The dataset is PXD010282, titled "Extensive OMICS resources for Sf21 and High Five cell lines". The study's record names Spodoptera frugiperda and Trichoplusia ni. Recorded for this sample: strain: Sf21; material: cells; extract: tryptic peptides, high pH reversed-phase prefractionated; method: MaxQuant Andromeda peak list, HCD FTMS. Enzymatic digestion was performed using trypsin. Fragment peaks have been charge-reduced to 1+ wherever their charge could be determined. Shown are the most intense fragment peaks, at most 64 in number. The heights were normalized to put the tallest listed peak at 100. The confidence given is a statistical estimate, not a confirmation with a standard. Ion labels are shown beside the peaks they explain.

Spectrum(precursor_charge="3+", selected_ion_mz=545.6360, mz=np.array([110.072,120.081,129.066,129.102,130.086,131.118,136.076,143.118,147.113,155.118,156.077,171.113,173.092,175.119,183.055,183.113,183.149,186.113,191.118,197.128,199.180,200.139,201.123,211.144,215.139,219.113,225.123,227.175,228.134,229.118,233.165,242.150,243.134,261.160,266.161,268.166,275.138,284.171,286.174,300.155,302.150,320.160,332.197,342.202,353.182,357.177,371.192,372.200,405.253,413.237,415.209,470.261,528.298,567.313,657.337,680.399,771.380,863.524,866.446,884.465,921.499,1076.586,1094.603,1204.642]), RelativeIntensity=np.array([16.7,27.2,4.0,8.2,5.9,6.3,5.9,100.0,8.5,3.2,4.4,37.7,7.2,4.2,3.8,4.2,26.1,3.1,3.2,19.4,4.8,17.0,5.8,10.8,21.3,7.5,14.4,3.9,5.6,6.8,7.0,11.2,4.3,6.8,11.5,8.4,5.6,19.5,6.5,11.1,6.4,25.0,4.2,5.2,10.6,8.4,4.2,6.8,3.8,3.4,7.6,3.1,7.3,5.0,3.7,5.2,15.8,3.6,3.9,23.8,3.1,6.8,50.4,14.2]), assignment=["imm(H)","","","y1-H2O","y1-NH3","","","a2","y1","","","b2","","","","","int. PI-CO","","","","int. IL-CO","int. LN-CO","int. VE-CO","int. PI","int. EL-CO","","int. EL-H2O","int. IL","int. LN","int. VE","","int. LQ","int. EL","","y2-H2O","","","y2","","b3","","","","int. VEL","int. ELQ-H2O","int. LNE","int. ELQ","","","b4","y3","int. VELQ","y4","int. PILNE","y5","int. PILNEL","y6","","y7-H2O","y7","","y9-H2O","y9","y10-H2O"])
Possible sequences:
1) AVELQPILNELMHK 99%
PTMs: none | Chemical formula: C73H123N19O21S | Calculated mass: 1633.8862 Da | Precursor error: +0.0 ppm | Precursor neutral mass: 1633.886 Da | Order not fixed by the main ion series: A1-V2, P6-I7